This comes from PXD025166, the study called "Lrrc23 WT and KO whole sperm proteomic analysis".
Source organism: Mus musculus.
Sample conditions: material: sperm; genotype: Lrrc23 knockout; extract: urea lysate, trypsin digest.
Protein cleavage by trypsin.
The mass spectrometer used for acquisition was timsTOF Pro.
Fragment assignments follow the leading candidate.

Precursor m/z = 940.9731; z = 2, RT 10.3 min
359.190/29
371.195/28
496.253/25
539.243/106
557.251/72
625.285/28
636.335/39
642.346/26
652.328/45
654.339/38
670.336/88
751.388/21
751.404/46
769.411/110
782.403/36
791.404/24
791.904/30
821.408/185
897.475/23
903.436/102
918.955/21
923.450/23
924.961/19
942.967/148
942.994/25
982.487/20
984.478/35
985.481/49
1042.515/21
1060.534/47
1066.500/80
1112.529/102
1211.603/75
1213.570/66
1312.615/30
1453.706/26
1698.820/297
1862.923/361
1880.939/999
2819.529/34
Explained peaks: y3+ 359.190, y4+ 496.253, b4-H2O+ 539.243, b4+ 557.251, y5+ 625.285, a5+ 642.346, b5-H2O+ 652.328, y11-NH3++ 654.339, b5+ 670.336, b6-H2O+ 751.404, b6+ 769.411, y13-H2O++ 782.403, y13++ 791.404, y13++ isotope 791.904, y7+ 821.408, b7+ 897.475, y8+ 984.478, b8-H2O+ 1042.515, b8+ 1060.534, y9+ 1112.529, y10+ 1211.603, y12+ 1453.706, precursor+ 1880.939
Matches: {"[+57.0215]-ELQELVQYPVEHPDK": 0.40, "E[+57.0215]LQELVQYPVEHPDK": 0.20, "ELQE[+57.0215]LVQYPVEHPDK": 0.05}
Localization is not certain.